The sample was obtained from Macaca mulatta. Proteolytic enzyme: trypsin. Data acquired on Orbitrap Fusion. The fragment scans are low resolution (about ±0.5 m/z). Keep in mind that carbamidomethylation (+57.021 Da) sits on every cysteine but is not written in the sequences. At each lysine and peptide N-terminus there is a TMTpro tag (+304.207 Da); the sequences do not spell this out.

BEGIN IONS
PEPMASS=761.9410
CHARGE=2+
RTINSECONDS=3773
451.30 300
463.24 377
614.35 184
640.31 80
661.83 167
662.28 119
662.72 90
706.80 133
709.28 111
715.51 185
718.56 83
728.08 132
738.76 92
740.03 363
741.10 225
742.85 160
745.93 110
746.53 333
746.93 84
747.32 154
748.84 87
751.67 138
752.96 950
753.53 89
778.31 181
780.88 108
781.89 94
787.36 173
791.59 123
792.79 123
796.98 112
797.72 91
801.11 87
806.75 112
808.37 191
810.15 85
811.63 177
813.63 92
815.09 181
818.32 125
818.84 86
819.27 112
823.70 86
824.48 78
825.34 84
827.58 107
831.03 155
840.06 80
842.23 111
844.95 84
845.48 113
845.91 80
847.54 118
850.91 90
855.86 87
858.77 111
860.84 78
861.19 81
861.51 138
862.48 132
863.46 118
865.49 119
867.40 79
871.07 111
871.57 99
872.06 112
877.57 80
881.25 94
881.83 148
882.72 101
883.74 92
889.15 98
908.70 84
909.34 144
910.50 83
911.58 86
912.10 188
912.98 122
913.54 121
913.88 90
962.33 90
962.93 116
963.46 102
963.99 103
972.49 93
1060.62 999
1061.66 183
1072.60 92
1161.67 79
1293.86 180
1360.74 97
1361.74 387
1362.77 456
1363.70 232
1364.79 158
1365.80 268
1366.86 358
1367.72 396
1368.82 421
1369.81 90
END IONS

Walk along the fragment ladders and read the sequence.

The neutral mass is 1521.867 Da for the 2+ precursor at m/z 761.9410.

Reading the y ions from the C-terminus, with water plus a proton (19.018) as the start:
y1 451.30: +432.28 = K(+304.21)
y2 614.35: +163.05 = Y
y3 715.51: +101.16 = T
y4 862.48: +146.97 = F
y5 963.46: +100.98 = T
y6 1060.62: +97.16 = P
y7 1161.67: +101.05 = T
The whole peptide (MH+) lies 361.20 above the last y ion, matching G with the terminal +304.21

With a proton (1.007) as the starting point, the b ladder from the N-terminus reads:
b2 463.24: +462.23 = a mass that would fit A + S, or G + T, after taking off the terminal +304.21
b 808.37: +345.13 = a gap, not read here
b 1072.60: +264.23 = a mass that would fit T + Y
MH+ - H2O - last b ion: 432.26 = K(+304.21)

The assignment is GTPTFTYK, and calculation gives its mass as 1521.869 Da.

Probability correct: 99%
Fragment annotation:
451.30	y1
463.24	b2
614.35	y2
715.51	y3
752.96	parent-H2O++
808.37	b5
845.48	y4-NH3
862.48	y4
963.46	y5
1060.62	y6
1061.66	y6 isotope
1072.60	b7
1161.67	y7